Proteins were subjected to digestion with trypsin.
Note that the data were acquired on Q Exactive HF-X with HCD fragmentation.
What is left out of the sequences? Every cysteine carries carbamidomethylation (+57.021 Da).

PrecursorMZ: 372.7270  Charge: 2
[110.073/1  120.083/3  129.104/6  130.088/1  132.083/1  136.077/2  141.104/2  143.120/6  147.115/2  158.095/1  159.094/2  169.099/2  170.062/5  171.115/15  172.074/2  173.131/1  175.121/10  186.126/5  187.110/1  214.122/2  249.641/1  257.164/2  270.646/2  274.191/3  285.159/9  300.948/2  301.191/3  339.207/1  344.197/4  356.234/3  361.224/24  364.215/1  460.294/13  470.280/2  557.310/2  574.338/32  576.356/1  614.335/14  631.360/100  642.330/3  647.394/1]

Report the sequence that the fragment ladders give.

Precursor m/z = 372.7270, charge = 2+, neutral mass = 743.439 Da.

Here is the y series, read from the C-terminus and starting from water plus a proton (19.018):
y1 175.121: +156.103 = R
y2 274.191: +99.070 = V
y3 361.224: +87.033 = S
y4 460.294: +99.070 = V
y5 574.338: +114.044 = N
y6 631.360: +57.022 = G
How far from the last y ion to MH+? 113.09 = L/I

b series from the N-terminal end, starting value H+ (1.007):
b2 171.115: +170.108 = possibly A + V, or G + L/I
b3 285.159: +114.044 = N

Peptide matched to the spectrum: IGNVSVR, computed mass 743.429 Da. The mass differences alone cannot distinguish L from I.

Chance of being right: 99%
Fragment annotation: a2 = 143.120 | y1-NH3 = 158.095 | VS-H2O internal = 169.099 | b2 = 171.115 | GN internal = 172.074 | y1 = 175.121 | NV-CO internal = 186.126 | VS internal = 187.110 | NV internal = 214.122 | a3 = 257.164 | y2 = 274.191 | b3 = 285.159 | y3-NH3 = 344.197 | y3 = 361.224 | precursor-NH3 2+ = 364.215 | y4 = 460.294 | y5-NH3 = 557.310 | y5 = 574.338 | y6-NH3 = 614.335 | y6 = 631.360